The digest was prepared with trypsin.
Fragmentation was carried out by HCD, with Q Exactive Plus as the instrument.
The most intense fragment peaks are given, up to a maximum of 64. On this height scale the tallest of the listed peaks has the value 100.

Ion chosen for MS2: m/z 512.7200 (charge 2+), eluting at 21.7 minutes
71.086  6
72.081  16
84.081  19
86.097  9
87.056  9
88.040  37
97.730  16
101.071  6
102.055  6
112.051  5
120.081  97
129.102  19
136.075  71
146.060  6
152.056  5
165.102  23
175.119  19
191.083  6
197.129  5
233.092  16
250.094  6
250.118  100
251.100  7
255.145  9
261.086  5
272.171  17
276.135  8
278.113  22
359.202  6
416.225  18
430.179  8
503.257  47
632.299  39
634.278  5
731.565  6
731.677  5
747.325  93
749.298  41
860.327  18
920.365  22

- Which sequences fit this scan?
  NYDESGSPR [99%]

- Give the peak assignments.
  87.056 a1, 88.040 D immonium, 102.055 E immonium, 136.075 Y immonium, 175.119 y1, 250.118 a2, 255.145 y2-NH3, 261.086 b2-NH3, 272.171 y2, 278.113 b2, 359.202 y3, 416.225 y4, 503.257 y5, 632.299 y6, 747.325 y7

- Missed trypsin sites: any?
  There are none.

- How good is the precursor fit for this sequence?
  Referenced to the computed m/z of 512.7202, the error is -0.3 ppm.

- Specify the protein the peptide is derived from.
  COP9 signalosome complex subunit 2 (COPS2, P61201), residues 264 to 272.

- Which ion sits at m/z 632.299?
  m/z 632.299 represents y6, namely the last 6 residues (ESGSPR), charge 1+.